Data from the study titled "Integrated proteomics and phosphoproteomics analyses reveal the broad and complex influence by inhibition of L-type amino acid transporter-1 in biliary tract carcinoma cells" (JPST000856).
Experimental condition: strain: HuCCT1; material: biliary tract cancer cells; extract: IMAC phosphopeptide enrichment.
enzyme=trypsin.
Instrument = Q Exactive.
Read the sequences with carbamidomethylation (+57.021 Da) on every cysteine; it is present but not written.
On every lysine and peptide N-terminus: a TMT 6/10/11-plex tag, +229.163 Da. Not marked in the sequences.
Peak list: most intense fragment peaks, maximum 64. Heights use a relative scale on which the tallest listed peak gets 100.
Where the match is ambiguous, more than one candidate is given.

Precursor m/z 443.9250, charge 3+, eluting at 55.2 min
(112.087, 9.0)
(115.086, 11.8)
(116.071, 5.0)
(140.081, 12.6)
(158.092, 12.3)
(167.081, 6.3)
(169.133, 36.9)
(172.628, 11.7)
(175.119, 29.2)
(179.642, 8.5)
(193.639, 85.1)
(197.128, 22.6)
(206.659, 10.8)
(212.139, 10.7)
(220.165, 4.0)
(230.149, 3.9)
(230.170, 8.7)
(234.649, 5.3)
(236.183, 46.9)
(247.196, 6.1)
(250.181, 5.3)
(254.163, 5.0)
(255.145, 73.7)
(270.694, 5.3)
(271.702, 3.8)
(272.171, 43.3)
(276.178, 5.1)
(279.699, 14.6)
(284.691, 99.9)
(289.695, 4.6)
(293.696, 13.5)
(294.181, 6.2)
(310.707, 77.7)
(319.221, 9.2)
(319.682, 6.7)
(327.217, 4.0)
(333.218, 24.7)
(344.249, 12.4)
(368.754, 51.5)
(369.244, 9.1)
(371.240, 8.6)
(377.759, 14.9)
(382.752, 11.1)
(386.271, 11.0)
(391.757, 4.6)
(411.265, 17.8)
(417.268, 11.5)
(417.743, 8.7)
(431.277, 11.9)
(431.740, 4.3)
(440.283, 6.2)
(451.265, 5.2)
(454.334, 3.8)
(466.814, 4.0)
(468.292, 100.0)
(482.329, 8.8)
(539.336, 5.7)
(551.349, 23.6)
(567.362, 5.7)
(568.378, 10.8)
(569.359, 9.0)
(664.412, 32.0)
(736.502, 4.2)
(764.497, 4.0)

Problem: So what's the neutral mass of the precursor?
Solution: M = (m/z − 1.00728) × 3 = 1328.753 Da.

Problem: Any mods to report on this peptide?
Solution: No, none to report.

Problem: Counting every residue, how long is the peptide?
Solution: Residues: 9.

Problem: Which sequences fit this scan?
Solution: {"RLSTHSPFR": "strong"}

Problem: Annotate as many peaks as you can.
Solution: 175.119 is y1 +R, 386.271 is b1 +R, 193.639 is b1++, 250.181 is b2++ +L, 293.696 is b3++ +S, 158.092 is y1-NH3, 482.329 is b2-NH3, 568.378 is b3-H2O, 569.359 is b3-NH3, 284.691 is b3-H2O++, 112.087 is imm. R-NH3, 230.170 is cleaved tag

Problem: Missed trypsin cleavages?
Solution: Cleavage did not occur after R1; the total is 1.

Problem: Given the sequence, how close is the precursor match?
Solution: The m/z calculates to 443.9245, so the error is +1.2 ppm.

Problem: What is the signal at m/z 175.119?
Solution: That peak, m/z 175.119, is y1: the last residue (R), charge 1+.